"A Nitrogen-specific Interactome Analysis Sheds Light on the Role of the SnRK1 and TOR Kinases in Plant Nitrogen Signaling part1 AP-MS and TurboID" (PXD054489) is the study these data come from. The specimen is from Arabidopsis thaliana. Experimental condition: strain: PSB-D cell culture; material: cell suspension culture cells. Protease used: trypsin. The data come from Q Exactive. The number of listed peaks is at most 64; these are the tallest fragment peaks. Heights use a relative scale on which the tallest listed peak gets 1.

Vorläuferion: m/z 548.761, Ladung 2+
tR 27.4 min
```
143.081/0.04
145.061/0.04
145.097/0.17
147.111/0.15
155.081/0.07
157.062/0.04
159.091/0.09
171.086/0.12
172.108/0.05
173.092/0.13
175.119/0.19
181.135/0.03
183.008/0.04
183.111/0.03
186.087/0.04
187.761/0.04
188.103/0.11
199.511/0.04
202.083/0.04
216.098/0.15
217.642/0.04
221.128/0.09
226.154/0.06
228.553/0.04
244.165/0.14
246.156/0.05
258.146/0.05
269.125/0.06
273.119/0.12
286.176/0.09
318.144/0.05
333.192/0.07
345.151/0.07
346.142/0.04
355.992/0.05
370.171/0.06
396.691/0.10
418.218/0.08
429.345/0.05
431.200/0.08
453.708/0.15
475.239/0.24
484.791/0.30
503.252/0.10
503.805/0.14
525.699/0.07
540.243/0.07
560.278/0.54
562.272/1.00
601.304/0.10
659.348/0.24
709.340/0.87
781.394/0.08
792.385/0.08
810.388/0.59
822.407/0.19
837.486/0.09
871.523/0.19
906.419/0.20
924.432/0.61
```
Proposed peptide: ATNTFSGGWR
Assignment confidence: 99%
Modifications: none
Chemical formula: C48H69N15O15
Theoretical neutral mass: 1095.5098 Da
Bond coverage: 7 of 9
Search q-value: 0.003
Precursor neutral mass: 1095.507 Da
Fragment assignments:
SG internal	145.061
a2	145.097
b2-H2O	155.081
imm(W)	159.091
b2	173.092
y1	175.119
TN-CO internal	188.103
SGG internal	202.083
TN internal	216.098
b3-H2O	269.125
b4-H2O	370.171
y7-H2O++	396.691
y3	418.218
y4	475.239
p-NH3++	540.243
y5	562.272
y6	709.340
y7	810.388
y8-H2O	906.419
y8	924.432